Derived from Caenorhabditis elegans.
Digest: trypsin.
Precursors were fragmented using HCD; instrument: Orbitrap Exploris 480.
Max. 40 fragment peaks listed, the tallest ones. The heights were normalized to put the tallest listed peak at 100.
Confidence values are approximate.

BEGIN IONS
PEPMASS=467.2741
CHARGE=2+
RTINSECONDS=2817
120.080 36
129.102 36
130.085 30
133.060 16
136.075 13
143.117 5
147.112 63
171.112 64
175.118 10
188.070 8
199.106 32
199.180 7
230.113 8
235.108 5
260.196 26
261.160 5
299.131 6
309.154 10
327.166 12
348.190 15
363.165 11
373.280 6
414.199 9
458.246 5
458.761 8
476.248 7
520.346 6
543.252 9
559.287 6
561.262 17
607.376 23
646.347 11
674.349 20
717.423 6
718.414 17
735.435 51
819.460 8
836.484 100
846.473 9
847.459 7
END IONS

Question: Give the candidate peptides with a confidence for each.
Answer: {"PTQSFLIK": "near certain"}

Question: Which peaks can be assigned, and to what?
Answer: immonium F at 120.080, y1-H2O at 129.102, y1-NH3 at 130.085, y1 at 147.112, a2 at 171.112, b2 at 199.106, internal TQ at 230.113, internal SF at 235.108, y2 at 260.196, internal FL at 261.160, b3-H2O at 309.154, b3 at 327.166, internal SFL at 348.190, internal QSF at 363.165, y3 at 373.280, b4 at 414.199, parent-NH3++ at 458.761, internal QSFL at 476.248, y4 at 520.346, b5-H2O at 543.252, b5 at 561.262, y5 at 607.376, b6 at 674.349, y6-H2O at 717.423, y6-NH3 at 718.414, y6 at 735.435, y7-NH3 at 819.460, y7 at 836.484